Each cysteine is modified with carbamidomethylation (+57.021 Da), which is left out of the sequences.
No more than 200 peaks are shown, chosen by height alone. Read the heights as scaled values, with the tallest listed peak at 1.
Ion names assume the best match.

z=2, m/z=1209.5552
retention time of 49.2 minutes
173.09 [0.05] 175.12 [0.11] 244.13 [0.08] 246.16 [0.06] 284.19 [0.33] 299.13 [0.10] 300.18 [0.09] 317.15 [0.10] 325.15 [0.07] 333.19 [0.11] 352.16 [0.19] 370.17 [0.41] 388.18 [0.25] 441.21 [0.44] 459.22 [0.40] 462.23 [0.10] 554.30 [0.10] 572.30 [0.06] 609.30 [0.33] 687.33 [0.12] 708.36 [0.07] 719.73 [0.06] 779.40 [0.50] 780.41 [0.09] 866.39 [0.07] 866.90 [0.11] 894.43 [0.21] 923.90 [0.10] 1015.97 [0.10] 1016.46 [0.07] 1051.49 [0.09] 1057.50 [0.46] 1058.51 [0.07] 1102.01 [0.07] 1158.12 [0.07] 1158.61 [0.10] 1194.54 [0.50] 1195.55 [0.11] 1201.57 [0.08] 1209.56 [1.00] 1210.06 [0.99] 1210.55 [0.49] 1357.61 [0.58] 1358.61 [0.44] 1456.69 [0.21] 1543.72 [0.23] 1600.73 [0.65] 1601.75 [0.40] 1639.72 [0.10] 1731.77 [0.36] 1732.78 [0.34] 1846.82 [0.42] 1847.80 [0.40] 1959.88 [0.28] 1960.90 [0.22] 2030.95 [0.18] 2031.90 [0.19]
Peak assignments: 175.12 (y_1), 246.16 (y_2), 333.19 (y_3), 462.23 (y_4), 609.30 (y_5), 708.36 (y_6), 779.40 (y_7), 894.43 (y_8), 1057.50 (y_9), 1194.54 (y_10), 1357.61 (y_11), 1456.69 (y_12), 1543.72 (y_13), 1600.73 (y_14), 1731.77 (y_15), 866.39 (y_15++), 1846.82 (y_16), 923.90 (y_16++), 1959.88 (y_17), 2030.95 (y_18), 1015.97 (y_18++), 1051.49 (y_19++), 1102.01 (y_20++), 317.15 (b_4), 388.18 (b_5), 459.22 (b_6), 572.30 (b_7), 687.33 (b_8), 1639.72 (b_16), 299.13 (b_4-H2O), 370.17 (b_5-H2O), 441.21 (b_6-H2O), 554.30 (b_7-H2O), 1209.56 (prec++), 173.09 (int. AT), 244.13 (int. ATA), 780.41 (y_7 isotope), 866.90 (y_15++ isotope), 1195.55 (y_10 isotope), 1210.06 (prec++ isotope), 1210.55 (prec++ 2nd isotope), 1358.61 (y_11 isotope), 1601.75 (y_14 isotope), 1732.78 (y_15 isotope)
Possible identities:
1. SGATAALDMGSVYHYDAVFESAR, near certain, 99%
Elemental formula: C105H156N28O36S; Calculated mass: 2417.0958 Da; Mass error: +0.0 ppm; Explained intensity: 86%; Backbone bonds with an ion: 20 of 22; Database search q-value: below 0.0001; Protein: Amidohydrolase domain protein (MXAN_5705, Q1D0I0); Protein positions: 114-136; Taxon: Myxococcus xanthus; Order taken from the database: S1-A3

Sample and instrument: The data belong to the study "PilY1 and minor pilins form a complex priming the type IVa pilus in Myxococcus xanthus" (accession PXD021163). The sample was taken from Myxococcus xanthus DK 1622. Recorded for this sample: strain: DK1622 derivative. enzyme=trypsin. Analysis was carried out on Q Exactive.